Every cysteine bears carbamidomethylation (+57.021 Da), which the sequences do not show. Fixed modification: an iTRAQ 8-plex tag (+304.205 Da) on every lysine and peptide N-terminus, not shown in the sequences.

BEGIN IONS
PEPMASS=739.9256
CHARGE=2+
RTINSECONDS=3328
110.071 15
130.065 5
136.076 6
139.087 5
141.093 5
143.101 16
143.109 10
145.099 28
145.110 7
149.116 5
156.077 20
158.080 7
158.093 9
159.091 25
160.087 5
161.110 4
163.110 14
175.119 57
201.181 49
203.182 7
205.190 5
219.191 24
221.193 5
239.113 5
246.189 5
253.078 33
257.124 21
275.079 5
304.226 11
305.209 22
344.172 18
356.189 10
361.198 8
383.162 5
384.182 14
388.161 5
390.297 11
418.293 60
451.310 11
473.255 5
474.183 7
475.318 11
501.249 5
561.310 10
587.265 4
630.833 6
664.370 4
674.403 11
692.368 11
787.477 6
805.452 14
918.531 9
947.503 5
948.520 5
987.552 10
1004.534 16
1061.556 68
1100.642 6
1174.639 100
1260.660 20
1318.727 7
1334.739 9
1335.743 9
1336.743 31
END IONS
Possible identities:
1. LGGCILSLWR, 99%
Modifications: only the fixed ones | Elemental formula: C60[13C]7H111N18[15N]O16S | Theoretical neutral mass: 1477.8382 Da | Bond coverage: 8 of 9 | Organism: Penaeus vannamei | Precursor neutral mass: 1477.837 Da | Order not shown by the fragments: S7-L8
Labelled peaks:
158.093  y1-17
159.091  W immonium
175.119  y1
275.079  GGC internal
344.172  y2-17
361.198  y2
388.161  GGCI internal
390.297  a1
418.293  b1
475.318  b2
561.310  y4
664.370  a4
674.403  y5
692.368  b4
787.477  y6
805.452  b5
918.531  b6
947.503  y7
987.552  b7-18
1004.534  y8
1061.556  y9
1100.642  b8-18

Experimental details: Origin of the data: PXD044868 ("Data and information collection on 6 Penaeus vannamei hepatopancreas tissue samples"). The sample was sourced from Penaeus vannamei. The sample: material: hepatopancreas; treatment: white spot syndrome virus infection; time: 12 h post infection. The proteins were cleaved with trypsin. Source instrument: Q Exactive HF.